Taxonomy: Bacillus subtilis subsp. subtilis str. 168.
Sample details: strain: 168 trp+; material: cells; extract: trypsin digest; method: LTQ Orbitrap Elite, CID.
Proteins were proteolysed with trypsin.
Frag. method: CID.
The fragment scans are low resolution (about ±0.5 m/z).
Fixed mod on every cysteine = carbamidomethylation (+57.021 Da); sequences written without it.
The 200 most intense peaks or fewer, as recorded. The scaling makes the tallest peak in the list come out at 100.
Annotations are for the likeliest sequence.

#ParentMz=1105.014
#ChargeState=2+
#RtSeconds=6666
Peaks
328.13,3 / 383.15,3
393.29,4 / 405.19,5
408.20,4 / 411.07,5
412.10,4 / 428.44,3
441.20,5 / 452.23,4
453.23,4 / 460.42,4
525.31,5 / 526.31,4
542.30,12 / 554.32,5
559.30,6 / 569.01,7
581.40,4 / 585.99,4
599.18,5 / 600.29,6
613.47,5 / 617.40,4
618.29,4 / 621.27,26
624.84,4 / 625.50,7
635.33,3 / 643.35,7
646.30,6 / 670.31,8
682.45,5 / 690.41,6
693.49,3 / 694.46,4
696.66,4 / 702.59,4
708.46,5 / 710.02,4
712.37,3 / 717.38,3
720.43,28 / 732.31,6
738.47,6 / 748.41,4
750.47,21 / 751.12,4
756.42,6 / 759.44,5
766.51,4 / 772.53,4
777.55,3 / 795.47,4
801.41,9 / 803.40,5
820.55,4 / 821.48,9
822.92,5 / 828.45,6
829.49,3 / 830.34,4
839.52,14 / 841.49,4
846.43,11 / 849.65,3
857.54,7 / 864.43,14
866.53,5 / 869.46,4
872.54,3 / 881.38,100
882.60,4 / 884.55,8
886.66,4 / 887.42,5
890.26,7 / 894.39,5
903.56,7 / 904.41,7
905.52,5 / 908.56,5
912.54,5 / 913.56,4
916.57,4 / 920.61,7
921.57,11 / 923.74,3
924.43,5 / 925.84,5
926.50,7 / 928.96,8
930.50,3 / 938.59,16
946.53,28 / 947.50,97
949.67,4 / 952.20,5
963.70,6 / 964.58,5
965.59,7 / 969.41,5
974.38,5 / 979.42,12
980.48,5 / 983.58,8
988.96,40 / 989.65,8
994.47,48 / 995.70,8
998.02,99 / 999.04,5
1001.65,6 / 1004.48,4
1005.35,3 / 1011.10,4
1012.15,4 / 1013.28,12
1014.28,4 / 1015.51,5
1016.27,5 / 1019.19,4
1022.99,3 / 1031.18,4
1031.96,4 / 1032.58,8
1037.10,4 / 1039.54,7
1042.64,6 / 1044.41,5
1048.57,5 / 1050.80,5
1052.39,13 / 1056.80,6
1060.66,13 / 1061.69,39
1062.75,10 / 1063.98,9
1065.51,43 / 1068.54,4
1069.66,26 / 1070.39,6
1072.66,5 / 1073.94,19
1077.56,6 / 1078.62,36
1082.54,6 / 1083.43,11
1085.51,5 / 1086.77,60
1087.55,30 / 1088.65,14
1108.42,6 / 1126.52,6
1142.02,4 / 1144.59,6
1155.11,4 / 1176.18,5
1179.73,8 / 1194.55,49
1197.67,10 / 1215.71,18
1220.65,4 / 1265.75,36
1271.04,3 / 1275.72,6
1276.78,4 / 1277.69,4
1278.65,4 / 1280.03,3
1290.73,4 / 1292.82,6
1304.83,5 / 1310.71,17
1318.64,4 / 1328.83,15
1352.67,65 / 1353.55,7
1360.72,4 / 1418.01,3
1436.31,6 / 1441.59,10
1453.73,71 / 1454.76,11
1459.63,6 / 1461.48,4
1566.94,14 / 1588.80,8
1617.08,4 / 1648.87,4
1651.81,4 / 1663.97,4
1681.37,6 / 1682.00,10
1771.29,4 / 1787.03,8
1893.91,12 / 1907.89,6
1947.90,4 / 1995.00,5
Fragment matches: y4 = 405.19; y6 +SE = 621.27; y7 +E = 750.47; y8 +M = 881.38; y9 +I = 994.47; y10 +A = 1065.51; y11 +E = 1194.55; y12 +A = 1265.75; y13 +S = 1352.67; y14 +T = 1453.73; y15 +L = 1566.94; y16 +D = 1682.00; y18 +PD = 1893.91; y18++ = 947.50; y19 +T = 1995.00; y19++ = 998.02; b6 = 643.35; b7 +L = 756.42; b8 +T = 857.54; b10 +SA = 1015.51; b11 +E = 1144.59; b12 +A = 1215.71; b13 +I = 1328.83; b14 +M = 1459.63; b15 +E = 1588.80; y8-NH3 = 864.43; y18-H2O++ = 938.59; y19-H2O++ = 988.96; b7-H2O = 738.47; b8-H2O = 839.52; b9-H2O = 926.50; b11-H2O = 1126.52; b12-H2O = 1197.67; b13-H2O = 1310.71; b14-H2O = 1441.59; a9 = 916.57; y13 isotope = 1353.55; y14 isotope = 1454.76
Peptide: LTTPDDLTSAEAIMESESGNK
Confidence in the match: 0.99
Modified residues: none
Elemental formula: C90H149N23O39S
Intensity explained: 47%
Bond coverage: 14 of 20
Protein match: 2-C-methyl-D-erythritol 4-phosphate cytidylyltransferase (ispD, Q06755)
Protein positions: 210-230
Protein's organism: Bacillus subtilis
Measured neutral mass: 2208.013 Da